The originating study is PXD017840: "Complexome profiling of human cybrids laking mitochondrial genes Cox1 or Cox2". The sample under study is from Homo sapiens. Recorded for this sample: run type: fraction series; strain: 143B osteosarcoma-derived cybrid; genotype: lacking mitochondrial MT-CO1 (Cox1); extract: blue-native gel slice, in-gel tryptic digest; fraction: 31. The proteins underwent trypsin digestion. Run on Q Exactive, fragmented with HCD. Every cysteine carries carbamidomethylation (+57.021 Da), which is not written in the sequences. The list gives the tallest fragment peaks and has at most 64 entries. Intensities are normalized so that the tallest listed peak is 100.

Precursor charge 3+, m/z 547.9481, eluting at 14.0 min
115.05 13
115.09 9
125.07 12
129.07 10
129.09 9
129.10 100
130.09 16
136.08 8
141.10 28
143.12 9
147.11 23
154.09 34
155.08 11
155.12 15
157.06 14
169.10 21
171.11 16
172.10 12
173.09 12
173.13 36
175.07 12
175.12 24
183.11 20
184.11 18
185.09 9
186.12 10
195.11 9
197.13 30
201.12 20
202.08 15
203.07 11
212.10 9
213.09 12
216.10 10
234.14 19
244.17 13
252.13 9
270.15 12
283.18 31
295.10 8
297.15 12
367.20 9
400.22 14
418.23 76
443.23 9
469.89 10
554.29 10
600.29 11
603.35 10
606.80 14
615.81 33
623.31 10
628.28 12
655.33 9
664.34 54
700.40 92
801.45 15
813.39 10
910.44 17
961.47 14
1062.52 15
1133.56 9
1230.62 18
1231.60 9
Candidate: LSNPPATCTPGKPSSK
Conf.: firm
PTMs: only the fixed ones
Formula: C69H116N20O24S
Calculated mass: 1640.8192 Da
Precursor error: +2.0 ppm
Intensity explained: 73%
Backbone bonds with an ion: 12 of 15
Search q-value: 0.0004
Protein: Transmembrane anterior posterior transformation protein 1 homolog (TAPT1, Q6NXT6)
Taxon: Homo sapiens
Interpreted peaks: 147.11 y1 +K | 234.14 y2 +S | 418.23 y4 +PS | 603.35 y6 +GK | 700.40 y7 +P | 801.45 y8 +T | 961.47 y9 +C | 1062.52 y10 +T | 1133.56 y11 +A | 1230.62 y12 +P | 615.81 y12^2 | 664.34 y13^2 +P | 443.23 y13^3 | 201.12 b2 +LS | 129.10 y1-H2O | 130.09 y1-NH3 | 400.22 y4-H2O | 606.80 y12-H2O^2 | 655.33 y13-H2O^2 | 183.11 b2-H2O | 297.15 b3-H2O | 173.13 a2 | 141.10 int. PA-CO | 155.08 int. PG | 157.06 int. SS-H2O | 169.10 int. PA | 173.09 int. AT | 175.07 int. SS | 184.11 int. NP-CO | 185.09 int. PS | 186.12 int. GK | 195.11 int. PP | 202.08 int. SN | 212.10 int. NP | 252.13 int. PAT-H2O | 270.15 int. PAT | 283.18 int. PGK | 367.20 int. PPAT | 554.29 int. PGKPSS | 628.28 int. PPATCT